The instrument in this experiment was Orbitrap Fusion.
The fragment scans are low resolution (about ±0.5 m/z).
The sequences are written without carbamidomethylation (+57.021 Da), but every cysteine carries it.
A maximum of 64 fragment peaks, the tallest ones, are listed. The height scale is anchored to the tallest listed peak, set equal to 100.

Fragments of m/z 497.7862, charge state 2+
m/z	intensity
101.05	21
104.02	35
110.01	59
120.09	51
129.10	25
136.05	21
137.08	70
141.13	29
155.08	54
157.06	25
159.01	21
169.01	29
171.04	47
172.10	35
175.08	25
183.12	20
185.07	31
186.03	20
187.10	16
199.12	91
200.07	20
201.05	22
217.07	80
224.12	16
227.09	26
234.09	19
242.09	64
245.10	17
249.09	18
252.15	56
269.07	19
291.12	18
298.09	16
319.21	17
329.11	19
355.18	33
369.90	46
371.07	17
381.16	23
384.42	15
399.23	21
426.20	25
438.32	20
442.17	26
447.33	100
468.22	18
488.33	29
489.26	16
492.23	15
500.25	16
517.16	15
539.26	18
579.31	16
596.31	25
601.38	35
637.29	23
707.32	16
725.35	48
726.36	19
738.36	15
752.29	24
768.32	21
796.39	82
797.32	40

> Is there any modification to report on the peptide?
Yes, list a heavy SILAC label on K9.

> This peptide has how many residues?
It has 9 residues.

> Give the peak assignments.
137.08 is y1-H2O, 155.08 is y1, 171.04 is a2, 199.12 is b2, 224.12 is y2-H2O, 242.09 is y2 or a3, 252.15 is b3-H2O, 355.18 is y3, 381.16 is b4-H2O, 399.23 is b4 or y7²⁺, 447.33 is y8²⁺, 468.22 is y4, 579.31 is y5-NH3, 596.31 is y5, 707.32 is y6-H2O, 725.35 is y6, 726.36 is y6 13C, 796.39 is y7, 797.32 is y7 13C

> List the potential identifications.
TPAEQLLSK(+8)
Certainty: confident
Close rivals: none close

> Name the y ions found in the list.
y1, y3, y4, y5, y6, y7 and y8.

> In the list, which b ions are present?
b2.